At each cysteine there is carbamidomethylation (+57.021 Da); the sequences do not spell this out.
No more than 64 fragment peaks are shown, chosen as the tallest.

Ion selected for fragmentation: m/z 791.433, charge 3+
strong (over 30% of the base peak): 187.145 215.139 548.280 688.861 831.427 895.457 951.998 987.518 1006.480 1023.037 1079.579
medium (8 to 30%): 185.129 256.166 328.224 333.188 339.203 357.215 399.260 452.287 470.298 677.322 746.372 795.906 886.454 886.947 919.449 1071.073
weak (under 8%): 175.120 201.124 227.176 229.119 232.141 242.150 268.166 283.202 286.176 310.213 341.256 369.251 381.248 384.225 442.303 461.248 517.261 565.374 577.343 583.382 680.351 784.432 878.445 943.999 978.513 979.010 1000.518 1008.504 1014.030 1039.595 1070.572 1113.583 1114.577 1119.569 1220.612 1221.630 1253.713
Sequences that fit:
1) TLLAAIQAVDRTLSELESQTGR - 99%
Modified residues: none; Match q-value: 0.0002; Residues whose order the peaks leave open: T1-L2, E15-L16
Annotation: y1 +R at 175.120 | y2 +G at 232.141 | y3 +T at 333.188 | y4 +Q at 461.248 | y5 +S at 548.280 | y6 +E at 677.322 | y8 +EL at 919.449 | y9 +S at 1006.480 | y10 +L at 1119.569 | y11 +T at 1220.612 | y12^2+ +R at 688.861 | y13^2+ +D at 746.372 | y14^2+ +V at 795.906 | y15^2+ +A at 831.427 | y16^2+ +Q at 895.457 | y17^2+ +I at 951.998 | y18^2+ +A at 987.518 | y19^2+ +A at 1023.037 | y20^2+ +L at 1079.579 | b2 +TL at 215.139 | b3 +L at 328.224 | b4 +A at 399.260 | b5 +A at 470.298 | b6 +I at 583.382 | b12 at 1253.713 | b20^2+ at 1071.073 | y12-NH3^2+ at 680.351 | y16-H2O^2+ at 886.454 | y16-NH3^2+ at 886.947 | y18-H2O^2+ at 978.513 | y18-NH3^2+ at 979.010 | y19-H2O^2+ at 1014.030 | y20-H2O^2+ at 1070.572 | b3-H2O at 310.213 | b4-H2O at 381.248 | b5-H2O at 452.287 | b6-H2O at 565.374 | a2 at 187.145 | a5 at 442.303 | int(LA) at 185.129 | int(LS) at 201.124 | int(LL) at 227.176 | int(IQ) at 242.150 | int(LAA) at 256.166 | int(LLAA) at 369.251 | int(AAIQ) at 384.225

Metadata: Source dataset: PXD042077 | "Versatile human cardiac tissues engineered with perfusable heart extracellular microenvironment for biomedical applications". Material from Sus scrofa domesticus was analysed. Experimental condition: material: decellularized heart extracellular matrix hydrogel. Proteins were cut into peptides with trypsin. MS2 spectra: HCD, acquired on Q Exactive HF.